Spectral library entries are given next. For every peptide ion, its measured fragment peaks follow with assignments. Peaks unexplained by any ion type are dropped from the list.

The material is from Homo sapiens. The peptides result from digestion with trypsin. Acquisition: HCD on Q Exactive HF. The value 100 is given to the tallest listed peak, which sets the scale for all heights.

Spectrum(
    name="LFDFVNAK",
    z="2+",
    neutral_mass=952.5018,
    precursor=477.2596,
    peakList=[(72.081, 22, "V immonium"), (84.081, 12, "K-NH3 immonium"), (86.097, 100, "L/I immonium"), (120.081, 44, "F immonium"), (129.102, 18, "y(1)-H2O"), (130.086, 9, "y(1)-NH3"), (147.113, 17, "y(1)"), (216.134, 6, "y(4)(2+)"), (233.165, 25, "a(2)"), (332.194, 9, "y(3)"), (578.329, 6, "y(5)"), (693.354, 20, "y(6)"), (840.421, 7, "y(7)")]
)
Confidence in the match: very strong, 99%

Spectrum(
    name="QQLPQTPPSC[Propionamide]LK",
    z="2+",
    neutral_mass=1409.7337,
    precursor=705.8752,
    peakList=[(101.071, 9, "a(1)"), (129.103, 16, "y(1)-H2O"), (130.086, 6, "y(1)-NH3"), (147.113, 12, "y(1)"), (226.119, 19, "int PQ"), (239.114, 25, "b(2)-H2O"), (240.098, 28, "b(2)-NH3"), (257.125, 38, "b(2)"), (327.168, 19, "int PQT"), (352.199, 23, "b(3)-H2O"), (353.182, 9, "b(3)-NH3"), (370.210, 23, "b(3)"), (512.271, 7, "y(9)-H2O(2+)"), (521.274, 20, "y(4)"), (618.330, 10, "y(5)"), (696.872, 29, "precursor-H2O(2+)"), (715.382, 100, "y(6)"), (816.428, 33, "y(7)"), (927.460, 6, "y(8)-NH3"), (944.482, 6, "y(8)"), (1023.537, 9, "y(9)-H2O"), (1041.541, 94, "y(9)"), (1154.626, 16, "y(10)")]
)
Confidence in the match: very strong, 99%

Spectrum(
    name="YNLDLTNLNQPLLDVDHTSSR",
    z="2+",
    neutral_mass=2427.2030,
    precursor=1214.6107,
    peakList=[(175.119, 10, "y(1)"), (228.135, 7, "int NL"), (278.115, 18, "b(2)"), (349.183, 10, "y(3)"), (450.233, 10, "y(4)"), (506.226, 13, "b(4)"), (587.290, 44, "y(5)"), (702.323, 17, "y(6)"), (801.384, 24, "y(7)"), (916.411, 29, "y(8)"), (930.456, 7, "b(8)-NH3"), (947.485, 12, "b(8)"), (1029.497, 16, "y(9)"), (1172.556, 10, "b(10)-NH3"), (1189.590, 10, "b(10)"), (1206.108, 22, "precursor-NH3(2+)"), (1239.635, 100, "y(11)"), (1350.676, 14, "y(12)-NH3"), (1367.695, 17, "y(12)"), (1464.720, 8, "y(13)-NH3"), (1481.739, 44, "y(13)"), (1594.821, 18, "y(14)"), (1708.861, 18, "y(15)"), (1809.922, 21, "y(16)")]
)
Confidence in the match: very strong, 99%

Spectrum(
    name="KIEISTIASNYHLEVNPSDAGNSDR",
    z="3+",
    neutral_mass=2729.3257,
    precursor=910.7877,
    peakList=[(243.134, 10, "int IE"), (371.230, 15, "b(3)"), (456.320, 11, "a(4)"), (484.315, 12, "b(4)"), (619.278, 51, "y(6)"), (679.360, 23, "b(12)(2+)"), (735.904, 16, "b(13)(2+)"), (755.849, 15, "y(14)(2+)"), (785.484, 10, "b(7)"), (800.424, 32, "b(14)(2+)"), (849.963, 11, "b(15)(2+)"), (850.459, 16, "b(15)(2+) M+1"), (905.113, 19, "precursor-NH3(3+)"), (906.976, 14, "b(16)(2+)"), (907.478, 17, "b(16)(2+) M+1"), (918.390, 100, "y(9)"), (937.914, 12, "y(17)(2+)"), (973.438, 19, "y(18)(2+)"), (1029.977, 12, "y(19)(2+)"), (1032.434, 77, "y(10)"), (1080.501, 15, "y(20)(2+)"), (1115.516, 12, "y(21)-NH3(2+)"), (1124.025, 40, "y(21)(2+)"), (1131.503, 49, "y(11)"), (1180.568, 20, "y(22)(2+)"), (1220.654, 25, "b(11)"), (1236.085, 12, "y(23)-H2O(2+)"), (1245.083, 37, "y(23)(2+)"), (1260.547, 65, "y(12)"), (1301.624, 15, "y(24)(2+)"), (1373.632, 52, "y(13)"), (1510.700, 21, "y(14)")]
)
Confidence in the match: very strong, 99%

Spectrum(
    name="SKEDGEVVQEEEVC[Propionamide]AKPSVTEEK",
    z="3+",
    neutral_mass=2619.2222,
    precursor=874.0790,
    peakList=[(216.134, 35, "b(2)"), (258.146, 13, "y(2)-H2O"), (276.156, 19, "y(2)"), (345.179, 17, "b(3)"), (460.204, 21, "b(4)"), (506.248, 15, "y(4)"), (631.326, 18, "y(11)(2+)"), (646.259, 14, "b(6)"), (745.335, 25, "b(7)"), (789.400, 100, "y(7)"), (844.403, 29, "b(8)"), (868.094, 13, "precursor-H2O(3+)"), (868.413, 27, "precursor-NH3(3+)"), (880.412, 14, "y(15)-NH3(2+)"), (888.921, 18, "y(15)(2+)"), (917.500, 28, "y(8)"), (938.458, 26, "y(16)(2+)"), (987.988, 19, "y(17)(2+)"), (988.513, 42, "y(9)"), (1081.027, 25, "y(19)(2+)"), (1138.540, 24, "y(20)(2+)"), (1162.575, 53, "y(10)"), (1203.062, 36, "y(21)(2+)"), (1261.660, 14, "y(11)"), (1359.588, 20, "b(12)"), (1458.670, 17, "b(13)")]
)
Confidence in the match: very strong, 99%